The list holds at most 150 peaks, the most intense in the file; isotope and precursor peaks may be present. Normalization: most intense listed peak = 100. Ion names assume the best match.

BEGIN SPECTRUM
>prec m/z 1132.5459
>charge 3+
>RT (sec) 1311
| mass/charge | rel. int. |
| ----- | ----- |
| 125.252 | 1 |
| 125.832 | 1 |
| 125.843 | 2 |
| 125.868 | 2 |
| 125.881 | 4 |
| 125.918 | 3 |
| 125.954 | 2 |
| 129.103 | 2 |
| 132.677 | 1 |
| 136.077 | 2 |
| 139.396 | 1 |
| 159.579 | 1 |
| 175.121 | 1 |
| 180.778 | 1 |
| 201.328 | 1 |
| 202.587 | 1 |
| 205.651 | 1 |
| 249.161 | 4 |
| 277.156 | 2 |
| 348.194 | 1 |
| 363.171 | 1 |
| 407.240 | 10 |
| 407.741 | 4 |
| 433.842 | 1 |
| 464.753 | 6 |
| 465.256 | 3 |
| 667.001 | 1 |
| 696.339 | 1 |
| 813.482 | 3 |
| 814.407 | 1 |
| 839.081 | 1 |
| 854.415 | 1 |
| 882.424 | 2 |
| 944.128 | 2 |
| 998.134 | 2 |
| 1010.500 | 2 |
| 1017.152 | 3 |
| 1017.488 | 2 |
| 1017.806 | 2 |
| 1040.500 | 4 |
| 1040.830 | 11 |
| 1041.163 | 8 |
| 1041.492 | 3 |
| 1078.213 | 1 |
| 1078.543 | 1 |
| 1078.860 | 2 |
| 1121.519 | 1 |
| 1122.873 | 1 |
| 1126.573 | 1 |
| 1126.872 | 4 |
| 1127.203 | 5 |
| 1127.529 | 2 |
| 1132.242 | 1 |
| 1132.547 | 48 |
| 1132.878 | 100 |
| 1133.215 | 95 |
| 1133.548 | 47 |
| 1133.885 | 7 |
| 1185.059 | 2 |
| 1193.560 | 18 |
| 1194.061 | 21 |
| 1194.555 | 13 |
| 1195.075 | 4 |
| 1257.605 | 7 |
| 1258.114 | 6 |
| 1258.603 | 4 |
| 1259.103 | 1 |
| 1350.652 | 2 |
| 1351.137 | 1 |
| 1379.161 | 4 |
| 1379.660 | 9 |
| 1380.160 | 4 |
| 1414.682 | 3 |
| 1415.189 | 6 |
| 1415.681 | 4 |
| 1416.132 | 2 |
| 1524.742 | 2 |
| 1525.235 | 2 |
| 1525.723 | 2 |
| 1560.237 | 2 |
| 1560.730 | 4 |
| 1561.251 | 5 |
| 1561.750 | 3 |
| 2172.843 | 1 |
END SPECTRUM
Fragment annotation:
175.12: y1+ +R
813.48: y7+
407.24: y7++
464.75: y8++ +D
814.41: y17++
1193.56: y27++
1257.61: y28++ +K
1350.65: y29++ +W
1379.16: y30++ +G
1414.68: y31++ +A
1524.74: y33++ +GY
1560.24: y34++ +A
1040.50: y34+++
277.16: b2+ +YI
348.19: b3+ +A
696.34: b7+
882.42: b8+ +W
1010.50: b9+ +K
1185.06: y27-NH3++
249.16: a2+
1126.87: precursor-NH3+++
1132.55: precursor+++
363.17: int. AGYA
136.08: Imm-Y
407.74: y7++ isotope
465.26: y8++ isotope
1040.83: y34+++ isotope
1041.16: y34+++ 2nd isotope
1041.49: y34+++ 3rd isotope
1127.20: precursor-NH3+++ isotope
1127.53: precursor-NH3+++ 2nd isotope
1132.88: precursor+++ isotope
1133.22: precursor+++ 2nd isotope
1133.55: precursor+++ 3rd isotope
1194.06: y27++ isotope
1194.56: y27++ 2nd isotope
1258.11: y28++ isotope
1379.66: y30++ isotope
1380.16: y30++ 2nd isotope
1415.19: y31++ isotope
1415.68: y31++ 2nd isotope
1525.24: y33++ isotope
1560.73: y34++ isotope
Shortlist:
1. YIAGYAGWKPSSGGGSGTASGPASGGADDGQSPLRR | 0.90
Mass error: +6.8 ppm
Backbone bonds with an ion: 11 of 35
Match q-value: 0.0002
Order taken from the database: Y1-I2, G4-Y5, P10-A19, S20-D28, G30-R35

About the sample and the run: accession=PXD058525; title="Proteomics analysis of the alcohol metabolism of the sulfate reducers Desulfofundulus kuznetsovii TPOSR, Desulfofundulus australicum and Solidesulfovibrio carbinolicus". Enzyme used for proteolysis: trypsin. The instrument was Orbitrap Exploris 480, and the fragmentation method was HCD.